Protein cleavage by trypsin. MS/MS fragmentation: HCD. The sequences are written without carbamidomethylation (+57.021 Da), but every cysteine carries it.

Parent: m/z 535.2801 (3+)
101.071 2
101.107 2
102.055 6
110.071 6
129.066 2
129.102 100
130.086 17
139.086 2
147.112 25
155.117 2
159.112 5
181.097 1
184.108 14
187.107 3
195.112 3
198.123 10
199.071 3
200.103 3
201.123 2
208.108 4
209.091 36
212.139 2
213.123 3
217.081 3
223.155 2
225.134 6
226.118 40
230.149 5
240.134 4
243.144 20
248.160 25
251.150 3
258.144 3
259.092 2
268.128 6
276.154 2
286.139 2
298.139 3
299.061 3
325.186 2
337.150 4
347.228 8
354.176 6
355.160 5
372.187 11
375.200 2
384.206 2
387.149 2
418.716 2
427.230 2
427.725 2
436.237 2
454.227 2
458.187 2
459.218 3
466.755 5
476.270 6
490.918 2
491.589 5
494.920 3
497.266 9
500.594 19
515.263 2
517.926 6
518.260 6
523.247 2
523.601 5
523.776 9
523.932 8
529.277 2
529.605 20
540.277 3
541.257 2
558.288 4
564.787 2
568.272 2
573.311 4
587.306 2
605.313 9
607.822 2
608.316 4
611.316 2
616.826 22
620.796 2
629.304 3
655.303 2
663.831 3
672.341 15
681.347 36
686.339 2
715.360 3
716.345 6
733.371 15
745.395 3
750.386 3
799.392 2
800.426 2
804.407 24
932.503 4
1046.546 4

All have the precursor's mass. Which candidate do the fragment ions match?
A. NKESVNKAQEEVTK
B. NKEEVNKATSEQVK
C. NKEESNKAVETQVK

A, which is NKESVNKAQEEVTK. Matched b and y ions stand at 23 for A, 6 for B and 6 for C.

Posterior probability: 0.99
Labelled peaks: 101.071 (Imm-Q); 101.107 (Imm-K); 102.055 (Imm-E); 129.102 (y1-18); 130.086 (y1-17); 147.112 (y1); 159.112 (int(SV-28)); 187.107 (int(SV)); 199.071 (int(ES-18)); 200.103 (int(AQ)); 201.123 (int(VT)); 217.081 (int(ES)); 225.134 (b2-18); 226.118 (b2-17); 230.149 (y2-18); 240.134 (int(KE-18)); 243.144 (b2); 248.160 (y2); 258.144 (int(KE)); 259.092 (int(EE)); 347.228 (y3); 354.176 (b3-18); 355.160 (b3-17); 372.187 (b3); 387.149 (int(QEE)); 427.230 (b8-18^2+); 427.725 (b8-17^2+); 436.237 (b8^2+); 458.187 (int(AQEE)); 459.218 (b4); 466.755 (y8^2+); 476.270 (y4); 497.266 (y13^3+); 515.263 (y9-17^2+); 523.776 (y9^2+); 529.277 (precursor-18^3+); 529.605 (precursor-17^3+); 540.277 (b5-18); 541.257 (b5-17); 558.288 (b5); 564.787 (b10^2+); 573.311 (y10^2+); 587.306 (y5-18); 605.313 (y5); 607.822 (y11-18^2+); 608.316 (y11-17^2+); 616.826 (y11^2+); 620.796 (b11-17^2+); 629.304 (b11^2+); 655.303 (b6-17); 681.347 (y12^2+); 715.360 (y6-18); 716.345 (y6-17); 733.371 (y6); 745.395 (y13^2+); 800.426 (b7); 804.407 (y7); 932.503 (y8); 1046.546 (y9)